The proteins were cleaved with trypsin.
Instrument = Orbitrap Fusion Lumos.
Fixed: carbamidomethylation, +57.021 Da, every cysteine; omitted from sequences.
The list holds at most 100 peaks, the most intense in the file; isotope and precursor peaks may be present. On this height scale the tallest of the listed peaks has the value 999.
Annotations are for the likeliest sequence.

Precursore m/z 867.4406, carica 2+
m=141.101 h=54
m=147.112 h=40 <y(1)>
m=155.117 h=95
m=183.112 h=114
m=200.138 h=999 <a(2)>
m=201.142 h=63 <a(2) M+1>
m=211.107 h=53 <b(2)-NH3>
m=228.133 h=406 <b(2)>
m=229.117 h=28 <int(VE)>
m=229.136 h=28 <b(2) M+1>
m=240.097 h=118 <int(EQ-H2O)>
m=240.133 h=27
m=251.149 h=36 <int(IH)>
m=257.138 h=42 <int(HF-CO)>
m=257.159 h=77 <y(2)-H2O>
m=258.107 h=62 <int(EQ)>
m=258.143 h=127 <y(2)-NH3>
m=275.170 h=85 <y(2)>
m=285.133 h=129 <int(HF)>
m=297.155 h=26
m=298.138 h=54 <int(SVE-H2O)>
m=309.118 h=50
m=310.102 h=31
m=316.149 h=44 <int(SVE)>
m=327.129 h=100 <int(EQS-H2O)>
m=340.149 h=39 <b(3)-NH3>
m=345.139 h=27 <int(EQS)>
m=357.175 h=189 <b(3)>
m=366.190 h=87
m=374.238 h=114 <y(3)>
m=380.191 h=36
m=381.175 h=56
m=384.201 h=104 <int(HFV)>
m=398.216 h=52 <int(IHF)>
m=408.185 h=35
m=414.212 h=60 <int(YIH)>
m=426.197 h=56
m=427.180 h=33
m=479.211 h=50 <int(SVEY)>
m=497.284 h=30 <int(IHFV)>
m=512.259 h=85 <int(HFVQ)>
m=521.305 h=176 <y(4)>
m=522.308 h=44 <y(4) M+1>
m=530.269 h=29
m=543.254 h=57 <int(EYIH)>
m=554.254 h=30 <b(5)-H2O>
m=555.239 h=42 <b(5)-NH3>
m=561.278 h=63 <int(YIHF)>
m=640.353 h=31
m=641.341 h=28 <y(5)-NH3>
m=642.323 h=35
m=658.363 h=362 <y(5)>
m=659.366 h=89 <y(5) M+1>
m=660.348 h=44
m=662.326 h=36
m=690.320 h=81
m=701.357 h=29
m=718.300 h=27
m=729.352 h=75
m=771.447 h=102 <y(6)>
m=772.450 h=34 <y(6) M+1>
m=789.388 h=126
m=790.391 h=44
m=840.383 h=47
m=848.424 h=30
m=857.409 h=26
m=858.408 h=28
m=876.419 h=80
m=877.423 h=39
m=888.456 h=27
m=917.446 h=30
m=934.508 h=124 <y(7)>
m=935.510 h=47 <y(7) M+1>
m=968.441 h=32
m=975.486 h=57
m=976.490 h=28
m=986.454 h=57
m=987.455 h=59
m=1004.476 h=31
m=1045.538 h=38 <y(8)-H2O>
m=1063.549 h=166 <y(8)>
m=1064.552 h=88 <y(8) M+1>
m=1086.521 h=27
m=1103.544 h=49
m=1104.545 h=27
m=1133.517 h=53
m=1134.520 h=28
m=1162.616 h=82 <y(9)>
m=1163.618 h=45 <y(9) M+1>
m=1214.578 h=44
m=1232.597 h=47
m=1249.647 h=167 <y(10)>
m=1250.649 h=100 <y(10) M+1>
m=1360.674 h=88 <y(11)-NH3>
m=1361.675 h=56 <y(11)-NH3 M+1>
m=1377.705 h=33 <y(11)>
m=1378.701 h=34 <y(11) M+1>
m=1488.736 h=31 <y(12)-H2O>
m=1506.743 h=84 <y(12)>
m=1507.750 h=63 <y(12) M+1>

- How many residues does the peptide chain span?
  Residue count: 14.

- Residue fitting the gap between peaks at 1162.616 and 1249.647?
  Gap: 87.031 | Match: serine (S) | Residue mass: 87.032

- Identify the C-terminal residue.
  Lysine (K).

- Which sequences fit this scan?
  NIEQSVEYIHFVQK
Estimated confidence: 0.99